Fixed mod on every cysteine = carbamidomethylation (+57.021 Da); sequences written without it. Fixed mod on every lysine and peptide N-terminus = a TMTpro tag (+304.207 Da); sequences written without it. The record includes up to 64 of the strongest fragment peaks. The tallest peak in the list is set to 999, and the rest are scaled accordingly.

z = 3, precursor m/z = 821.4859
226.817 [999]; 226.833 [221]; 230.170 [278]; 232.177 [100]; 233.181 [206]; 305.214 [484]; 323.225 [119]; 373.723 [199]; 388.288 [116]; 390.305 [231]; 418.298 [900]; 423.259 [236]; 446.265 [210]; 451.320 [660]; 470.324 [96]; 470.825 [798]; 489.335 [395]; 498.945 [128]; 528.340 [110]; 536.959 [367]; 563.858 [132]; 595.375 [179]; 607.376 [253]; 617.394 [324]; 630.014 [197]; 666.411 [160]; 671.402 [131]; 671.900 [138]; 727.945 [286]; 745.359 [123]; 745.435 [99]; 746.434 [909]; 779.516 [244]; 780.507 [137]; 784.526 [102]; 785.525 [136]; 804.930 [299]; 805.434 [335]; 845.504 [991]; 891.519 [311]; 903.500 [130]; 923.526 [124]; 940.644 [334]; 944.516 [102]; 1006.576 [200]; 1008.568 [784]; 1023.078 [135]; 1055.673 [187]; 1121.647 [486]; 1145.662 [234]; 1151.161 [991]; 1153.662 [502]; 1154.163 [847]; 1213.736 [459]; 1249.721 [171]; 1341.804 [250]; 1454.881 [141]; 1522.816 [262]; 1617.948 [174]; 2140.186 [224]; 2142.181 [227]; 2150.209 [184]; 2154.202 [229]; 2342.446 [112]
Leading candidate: LAQEVYIQSADGKK
Estimated confidence: near certain
PTMs: only the fixed ones; Molecular formula: C92[13C]21H187N21[15N]6O32; Mass error: -0.1 ppm; Explained intensity: 53%; Backbone bonds with an ion: 12 of 13; From protein: Putative lipoprotein (Bd0296, Q6MR05); Location: 263-276; Observed mass: 2461.436 Da; Order taken from the database: G12-K13
What each peak is:
226.817 [999] ?; 226.833 [221] ?; 230.170 [278] ?; 232.177 [100] ?; 233.181 [206] ?; 305.214 [484] intact tag; 323.225 [119] ?; 373.723 [199] ?; 388.288 [116] ?; 390.305 [231] a1; 418.298 [900] b1; 423.259 [236] ?; 446.265 [210] ?; 451.320 [660] y1; 470.324 [96] ?; 470.825 [798] y3++; 489.335 [395] b2; 498.945 [128] ?; 528.340 [110] y4++; 536.959 [367] ?; 563.858 [132] y5++; 595.375 [179] ?; 607.376 [253] y6++; 617.394 [324] b3; 630.014 [197] ?; 666.411 [160] ?; 671.402 [131] y7++; 671.900 [138] y7++ isotope; 727.945 [286] y8++; 745.359 [123] ?; 745.435 [99] ?; 746.434 [909] b4; 779.516 [244] ?; 780.507 [137] ?; 784.526 [102] ?; 785.525 [136] ?; 804.930 [299] ?; 805.434 [335] ?; 845.504 [991] b5; 891.519 [311] ?; 903.500 [130] ?; 923.526 [124] y11++; 940.644 [334] y3; 944.516 [102] ?; 1006.576 [200] b13++; 1008.568 [784] b6; 1023.078 [135] y13++; 1055.673 [187] y4; 1121.647 [486] b7; 1145.662 [234] ?; 1151.161 [991] ?; 1153.662 [502] ?; 1154.163 [847] ?; 1213.736 [459] y6; 1249.721 [171] b8; 1341.804 [250] y7; 1454.881 [141] y8; 1522.816 [262] b11; 1617.948 [174] y9; 2140.186 [224] ?; 2142.181 [227] ?; 2150.209 [184] ?; 2154.202 [229] ?; 2342.446 [112] ?

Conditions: The sample was taken from Bdellovibrio bacteriovorus HD100. Sample details: strain: HD100 and K-12 MG1655; material: cell pellet; genotype: wild type; medium: Ca/HEPES buffer. Proteolysis was carried out with trypsin. Run on Orbitrap Fusion Lumos.